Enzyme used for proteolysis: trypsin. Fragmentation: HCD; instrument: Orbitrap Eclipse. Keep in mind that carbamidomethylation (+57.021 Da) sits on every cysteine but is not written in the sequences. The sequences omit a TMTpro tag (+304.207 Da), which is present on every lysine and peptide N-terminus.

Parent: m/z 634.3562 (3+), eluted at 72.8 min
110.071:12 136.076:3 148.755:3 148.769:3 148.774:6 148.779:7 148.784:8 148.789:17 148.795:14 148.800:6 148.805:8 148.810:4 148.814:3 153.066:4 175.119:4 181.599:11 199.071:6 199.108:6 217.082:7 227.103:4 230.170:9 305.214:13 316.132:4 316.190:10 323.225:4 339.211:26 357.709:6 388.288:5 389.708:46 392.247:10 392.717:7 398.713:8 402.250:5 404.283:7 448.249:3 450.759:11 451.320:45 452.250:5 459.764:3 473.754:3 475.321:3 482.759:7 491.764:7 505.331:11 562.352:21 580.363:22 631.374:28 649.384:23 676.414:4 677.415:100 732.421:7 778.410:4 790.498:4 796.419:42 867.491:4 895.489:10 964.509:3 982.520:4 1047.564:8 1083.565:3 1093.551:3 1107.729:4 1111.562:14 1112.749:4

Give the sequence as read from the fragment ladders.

Since the precursor at m/z 634.3562 has charge 3+, its neutral mass is 1900.047 Da.

y ions, from the C-terminus, starting at water plus a proton (19.018):
y1 451.320: +432.302 = K(+304.21)
y2 580.363: +129.043 = E
y3 677.415: +97.052 = P
y4 790.498: +113.083 = L/I
What remains between the final y ion and the whole peptide (MH+)? 1110.56 = a gap, left open

We read the b series from the N-terminus, starting from a proton (1.007):
b1 392.247: +391.240 = S with the terminal +304.21
b2 505.331: +113.084 = L/I
b3 562.352: +57.021 = G
b4 649.384: +87.032 = S
b5 796.419: +147.035 = M(+15.99)
b6 895.489: +99.070 = V
b7 982.520: +87.031 = S
b8 1111.562: +129.042 = E

So the match is SLGSM[Oxidation]VSEIPEK, and its mass works out to 1900.047 Da. Telling L from I takes more than these masses.

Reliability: secure, 99%
Peak labels: 199.071 -> int(SE-18) | 199.108 -> int(PE-28) | 217.082 -> int(SE) | 227.103 -> int(PE) | 305.214 -> whole tag | 339.211 -> y3^2 | 392.247 -> b1 | 451.320 -> y1 | 505.331 -> b2 | 562.352 -> b3 | 580.363 -> y2 | 631.374 -> b4-18 | 649.384 -> b4 | 677.415 -> y3 | 732.421 -> b5-64 | 778.410 -> b5-18 | 790.498 -> y4 | 796.419 -> b5 | 867.491 -> a6 | 895.489 -> b6 | 964.509 -> b7-18 | 982.520 -> b7 | 1047.564 -> b8-64 | 1083.565 -> a8 | 1093.551 -> b8-18 | 1111.562 -> b8